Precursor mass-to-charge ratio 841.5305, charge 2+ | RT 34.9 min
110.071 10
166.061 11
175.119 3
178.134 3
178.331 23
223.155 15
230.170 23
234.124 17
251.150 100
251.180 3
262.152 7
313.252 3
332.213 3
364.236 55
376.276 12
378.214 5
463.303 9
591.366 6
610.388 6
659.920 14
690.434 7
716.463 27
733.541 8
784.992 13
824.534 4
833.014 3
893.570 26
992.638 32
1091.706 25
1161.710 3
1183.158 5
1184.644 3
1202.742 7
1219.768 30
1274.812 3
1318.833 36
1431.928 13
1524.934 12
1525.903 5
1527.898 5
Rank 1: LHIVQVVC(+57.02)K(+229.16)K(+229.16)
Posterior probability: 0.99
Elemental formula: C71[13C]8H138N18[15N]2O17S
Residues whose order the peaks leave open: none
Fragment annotation: b2 (251.150), b3 (364.236), y7 (1318.833), y4 (992.638), y6 (1219.768), y8^2+ (716.463), y3 (893.570), y5 (1091.706), cleaved tag (230.170), a2 (223.155), y7^2+ (659.920), y9^2+ (784.992), y8 (1431.928), y1 (376.276), H immonium (110.071), b4 (463.303), y2 (733.541), b6 (690.434), y6-NH3 (1202.742), y6^2+ (610.388), b5 (591.366), parent-NH3^2+ (833.014)

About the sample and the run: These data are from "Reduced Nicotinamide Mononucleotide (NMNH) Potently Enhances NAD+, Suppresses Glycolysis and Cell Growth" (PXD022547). The sample derives from Homo sapiens. Recorded for this sample: material: cultured cells. Protease: trypsin. The instrument in this experiment was Orbitrap Fusion Lumos; ions were fragmented by HCD.